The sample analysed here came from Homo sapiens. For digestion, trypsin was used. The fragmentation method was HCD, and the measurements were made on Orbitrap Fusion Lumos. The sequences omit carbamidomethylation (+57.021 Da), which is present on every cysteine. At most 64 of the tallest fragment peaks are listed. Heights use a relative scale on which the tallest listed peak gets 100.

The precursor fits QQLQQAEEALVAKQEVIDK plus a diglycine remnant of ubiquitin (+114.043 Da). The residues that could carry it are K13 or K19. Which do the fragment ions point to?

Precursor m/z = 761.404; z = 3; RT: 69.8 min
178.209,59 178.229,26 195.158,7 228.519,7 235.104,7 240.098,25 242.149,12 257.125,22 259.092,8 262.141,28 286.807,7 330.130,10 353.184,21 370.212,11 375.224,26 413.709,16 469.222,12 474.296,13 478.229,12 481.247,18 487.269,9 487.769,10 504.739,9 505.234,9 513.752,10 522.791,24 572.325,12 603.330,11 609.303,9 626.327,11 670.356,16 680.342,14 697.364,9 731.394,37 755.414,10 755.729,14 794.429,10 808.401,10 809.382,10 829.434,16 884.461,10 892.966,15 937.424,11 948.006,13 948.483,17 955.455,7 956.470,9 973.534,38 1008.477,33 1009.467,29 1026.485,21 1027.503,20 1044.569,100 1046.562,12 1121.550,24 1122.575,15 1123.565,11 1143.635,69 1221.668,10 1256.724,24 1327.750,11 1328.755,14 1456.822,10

y2 at 262.141, y3 at 375.224 and y6 at 731.394 can be explained by K13 but not by K19. Site = K13; peptide = QQLQQAEEALVAK(gg)QEVIDK.

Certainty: confident, 99%
Peak annotations:
- 262.141: y2
- 375.224: y3
- 474.296: y4
- 603.330: y5
- 731.394: y6
- 973.534: y7
- 487.269: y7²⁺
- 1044.569: y8
- 522.791: y8²⁺
- 1143.635: y9
- 572.325: y9²⁺
- 1256.724: y10
- 1327.750: y11
- 1456.822: y12
- 892.966: y15²⁺
- 257.125: b2
- 370.212: b3
- 626.327: b5
- 697.364: b6
- 955.455: b8
- 1026.485: b9
- 884.461: y15-NH3²⁺
- 948.006: y16-H2O²⁺
- 948.483: y16-NH3²⁺
- 240.098: b2-NH3
- 353.184: b3-NH3
- 481.247: b4-NH3
- 609.303: b5-NH3
- 680.342: b6-NH3
- 808.401: b7-H2O
- 809.382: b7-NH3
- 1008.477: b9-H2O
- 1009.467: b9-NH3
- 1121.550: b10-H2O
- 755.414: prec-H2O³⁺
- 755.729: prec-NH3³⁺
- 242.149: int(QL)
- 259.092: int(EE)
- 330.130: int(AEE)
- 487.769: y7²⁺ isotope
- 1328.755: y11 isotope